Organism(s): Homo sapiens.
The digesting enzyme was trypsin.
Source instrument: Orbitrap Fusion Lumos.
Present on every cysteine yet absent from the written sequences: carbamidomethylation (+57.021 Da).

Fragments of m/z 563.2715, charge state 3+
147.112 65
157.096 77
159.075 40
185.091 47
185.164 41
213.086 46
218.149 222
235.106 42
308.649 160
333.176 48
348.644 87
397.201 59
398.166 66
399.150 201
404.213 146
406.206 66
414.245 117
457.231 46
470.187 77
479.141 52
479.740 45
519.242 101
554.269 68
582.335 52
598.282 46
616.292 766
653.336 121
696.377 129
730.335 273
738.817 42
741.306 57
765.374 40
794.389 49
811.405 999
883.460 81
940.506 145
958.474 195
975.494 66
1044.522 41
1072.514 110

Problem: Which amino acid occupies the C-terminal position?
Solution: The residue is lysine (K).

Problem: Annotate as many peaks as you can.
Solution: 147.11 -> y1, 218.15 -> y2, 333.18 -> y3, 404.21 -> y4, 519.24 -> y5, 616.29 -> y6, 308.65 -> y6++, 730.34 -> y7, 765.37 -> y14++, 159.08 -> b2, 414.25 -> b4, 582.34 -> b6, 696.38 -> b7, 811.41 -> b8, 406.21 -> b8++, 958.47 -> b9, 479.74 -> b9++, 1072.51 -> b10, 598.28 -> y6-H2O, 397.20 -> b8-H2O++, 1044.52 -> a10, 185.09 -> internal PD-CO, 213.09 -> internal PD, 398.17 -> internal PAND, 399.15 -> internal PDAD, 470.19 -> internal PDADA

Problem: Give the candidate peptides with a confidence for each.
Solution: GTVRPANDFNPDADAK (99%)

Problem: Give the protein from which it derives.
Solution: Annexin A6 (ANXA6, P08133), residues 355 to 370.

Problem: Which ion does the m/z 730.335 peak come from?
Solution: That's y7 at m/z 730.335, in other words the last 7 residues (NPDADAK), charge 1+.

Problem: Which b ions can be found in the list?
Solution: b2, b4, b6, b7, b8, b9 and b10.